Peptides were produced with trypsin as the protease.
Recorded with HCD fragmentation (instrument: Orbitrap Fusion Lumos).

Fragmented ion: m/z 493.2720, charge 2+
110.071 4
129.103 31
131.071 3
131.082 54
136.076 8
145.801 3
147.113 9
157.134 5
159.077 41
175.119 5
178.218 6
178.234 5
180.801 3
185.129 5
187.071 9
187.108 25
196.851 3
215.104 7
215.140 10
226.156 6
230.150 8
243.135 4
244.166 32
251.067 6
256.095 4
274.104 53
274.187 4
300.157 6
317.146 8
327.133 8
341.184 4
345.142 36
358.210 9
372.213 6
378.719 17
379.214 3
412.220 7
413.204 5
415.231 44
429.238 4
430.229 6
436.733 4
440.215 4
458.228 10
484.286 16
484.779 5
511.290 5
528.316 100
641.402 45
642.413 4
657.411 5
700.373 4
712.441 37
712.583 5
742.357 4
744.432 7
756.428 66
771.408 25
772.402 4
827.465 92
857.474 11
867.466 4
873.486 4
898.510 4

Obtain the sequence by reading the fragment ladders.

The precursor at m/z 493.2720 with charge 2+ has a neutral mass of 984.529 Da.

The y series goes from the C-terminus, and its starting value is water plus a proton (19.018):
y1 147.113: +128.095 = K
y2 244.166: +97.053 = P
y3 358.210: +114.044 = N
y4 415.231: +57.021 = G
y5 528.316: +113.085 = L/I
y6 641.402: +113.086 = L/I
y7 712.441: +71.039 = A
y8 827.465: +115.024 = D
y9 898.510: +71.045 = A
MH+ - last y ion: 87.03 = S

The b series is read from the N-terminus and starts from a proton (1.007):
b2 159.077: +158.070 = tentatively A + S, or G + T, order unknown
b3 274.104: +115.027 = D
b4 345.142: +71.038 = A
b5 458.228: +113.086 = L/I

For the matched peptide, SADAILGNPK, the calculated mass is 984.524 Da. The mass differences alone cannot distinguish L from I.

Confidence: high
Fragment ions:
m/z 129.103: y1-18
m/z 131.082: a2
m/z 147.113: y1
m/z 157.134: int. AI-28
m/z 159.077: b2
m/z 185.129: int. AI
m/z 187.071: int. AD
m/z 226.156: y2-18
m/z 244.166: y2
m/z 256.095: b3-18
m/z 274.104: b3
m/z 300.157: int. DAI
m/z 317.146: a4
m/z 327.133: b4-18
m/z 341.184: y3-17
m/z 345.142: b4
m/z 358.210: y3
m/z 415.231: y4
m/z 430.229: a5
m/z 440.215: b5-18
m/z 458.228: b5
m/z 511.290: y5-17
m/z 528.316: y5
m/z 641.402: y6
m/z 712.441: y7
m/z 827.465: y8
m/z 898.510: y9